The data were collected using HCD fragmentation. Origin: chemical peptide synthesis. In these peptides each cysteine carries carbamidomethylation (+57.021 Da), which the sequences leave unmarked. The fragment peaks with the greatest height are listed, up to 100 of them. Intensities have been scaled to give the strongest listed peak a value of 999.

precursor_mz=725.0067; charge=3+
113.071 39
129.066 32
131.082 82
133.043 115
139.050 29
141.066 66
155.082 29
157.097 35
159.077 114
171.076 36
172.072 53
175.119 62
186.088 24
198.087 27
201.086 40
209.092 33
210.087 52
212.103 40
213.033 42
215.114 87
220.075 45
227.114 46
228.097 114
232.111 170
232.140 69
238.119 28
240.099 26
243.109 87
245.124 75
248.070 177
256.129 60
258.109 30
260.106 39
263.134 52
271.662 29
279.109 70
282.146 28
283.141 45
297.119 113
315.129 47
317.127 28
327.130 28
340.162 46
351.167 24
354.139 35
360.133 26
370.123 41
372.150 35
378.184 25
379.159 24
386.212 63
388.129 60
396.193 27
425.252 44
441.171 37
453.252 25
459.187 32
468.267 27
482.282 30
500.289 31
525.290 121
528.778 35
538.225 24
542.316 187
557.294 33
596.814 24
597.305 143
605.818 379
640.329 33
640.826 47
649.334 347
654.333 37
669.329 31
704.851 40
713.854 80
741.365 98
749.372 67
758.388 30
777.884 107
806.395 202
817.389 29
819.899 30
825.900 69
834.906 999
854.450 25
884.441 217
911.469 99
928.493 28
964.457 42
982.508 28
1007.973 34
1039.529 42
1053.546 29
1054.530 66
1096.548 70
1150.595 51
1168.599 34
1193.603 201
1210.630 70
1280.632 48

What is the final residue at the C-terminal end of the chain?
Arginine (R)

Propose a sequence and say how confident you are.
GTSCVGGGAESPGGAGLSEGPRGR 0.99

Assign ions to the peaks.
129.07: internal GA | 131.08: a2 | 133.04: imm. C(cam) | 141.07: b2-H2O | 155.08: internal PG | 157.10: internal VG | 159.08: b2 | 172.07: internal GGG | 175.12: y1 | 186.09: internal GGA | 201.09: internal AE | 212.10: internal PGG | 215.11: y2-NH3 | 220.08: internal SC-CO | 228.10: b3-H2O | 232.11: internal CV-CO | 232.14: y2 | 240.10: internal GAE-H2O | 243.11: internal GGGA | 248.07: internal SC | 258.11: internal GAE | 260.11: internal CV | 271.66: y5++ | 283.14: internal PGGA | 315.13: internal GGAE | 317.13: internal CVG | 340.16: internal PGGAG | 388.13: b4-H2O | 468.27: y4-NH3 | 525.29: y5-NH3 | 528.78: y11++ | 542.32: y5 | 557.29: y12++ | 596.81: y13-H2O++ | 597.31: y13-NH3++ | 605.82: y13++ | 640.33: y14-H2O++ | 640.83: y14-NH3++ | 649.33: y14++ | 654.33: y6-NH3 | 704.85: y15-H2O++ | 713.85: y15++ | 741.37: y7-NH3 | 749.37: y16++ | 758.39: y7 | 777.88: y17++ | 806.40: y18++ | 825.90: y19-H2O++ | 834.91: y19++ | 854.45: y8-NH3 | 884.44: y20++ | 911.47: y9-NH3 | 928.49: y9 | 964.46: y21++ | 982.51: y10-NH3 | 1007.97: y22++ | 1039.53: y11-NH3 | 1096.55: y12-NH3 | 1193.60: y13-NH3 | 1210.63: y13 | 1280.63: y14-NH3

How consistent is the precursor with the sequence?
Error +0.2 ppm vs. calculated m/z 725.0065.

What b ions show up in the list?
b2.

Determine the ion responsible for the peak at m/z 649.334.
m/z 649.334 is identified as y14++, representing the last 14 residues (SPGGAGLSEGPRGR), charge 2+.

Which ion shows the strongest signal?
m/z 834.906 corresponds to y19++, i.e. the last 19 residues (GGGAESPGGAGLSEGPRGR), charge 2+.